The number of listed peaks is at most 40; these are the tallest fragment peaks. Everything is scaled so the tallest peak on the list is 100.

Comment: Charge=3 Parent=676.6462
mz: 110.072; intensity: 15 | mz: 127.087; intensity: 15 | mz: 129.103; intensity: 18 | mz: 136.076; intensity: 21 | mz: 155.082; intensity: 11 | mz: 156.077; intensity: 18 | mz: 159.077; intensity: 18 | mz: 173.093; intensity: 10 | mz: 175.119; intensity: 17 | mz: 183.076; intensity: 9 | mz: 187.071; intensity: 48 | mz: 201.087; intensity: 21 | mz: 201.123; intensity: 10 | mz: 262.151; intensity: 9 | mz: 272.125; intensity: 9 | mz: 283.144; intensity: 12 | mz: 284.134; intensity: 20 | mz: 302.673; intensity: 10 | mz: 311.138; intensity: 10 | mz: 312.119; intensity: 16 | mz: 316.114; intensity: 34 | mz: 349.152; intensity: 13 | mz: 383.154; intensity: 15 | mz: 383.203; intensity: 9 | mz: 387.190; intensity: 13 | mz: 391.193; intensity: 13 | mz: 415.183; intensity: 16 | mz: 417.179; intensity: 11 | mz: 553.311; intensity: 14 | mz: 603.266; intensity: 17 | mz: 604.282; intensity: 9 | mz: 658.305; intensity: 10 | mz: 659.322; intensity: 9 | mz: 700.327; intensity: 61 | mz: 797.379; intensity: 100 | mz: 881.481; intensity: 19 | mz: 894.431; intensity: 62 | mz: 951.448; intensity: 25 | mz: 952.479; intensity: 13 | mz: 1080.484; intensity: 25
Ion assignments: 175.119 = y1 +R | 262.151 = y2 +S | 391.193 = y3 +E | 700.327 = y6 +PPD | 797.379 = y7 +P | 894.431 = y8 +P | 951.448 = y9 +G | 187.071 = b2 +GE | 316.114 = b3 +E | 415.183 = b4 +V | 159.077 = a2 | 387.190 = a4 | 127.087 = int(GP-CO) | 155.082 = int(GP) | 201.123 = int(TV)
Putative IDs: {"GEEVVSM[Oxidation]TVEGPPPPDESR": 0.99}
Modified residues: oxidation on M7 | Mass error: +0.7 ppm | Bonds covered: 10 of 18 | Protein: Small nuclear ribonucleoprotein-associated protein (LOC106865937, A0A0Q3S6F6) | Residues: 76-94 | Species: Brachypodium distachyon | Precursor neutral mass: 2026.917 Da | Order not shown by the fragments: G1-E2, V5-E10, P14-D16

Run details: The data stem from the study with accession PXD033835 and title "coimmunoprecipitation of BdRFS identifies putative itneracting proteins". The sample material stems from Brachypodium distachyon. Sample conditions: material: leaf; health: healthy; extract: co-immunoprecipitation eluate, in-gel trypsin digest. Digestion: trypsin. Note that the instrument was Q Exactive HF. Fragment peaks have been charge-reduced to 1+ wherever their charge could be determined.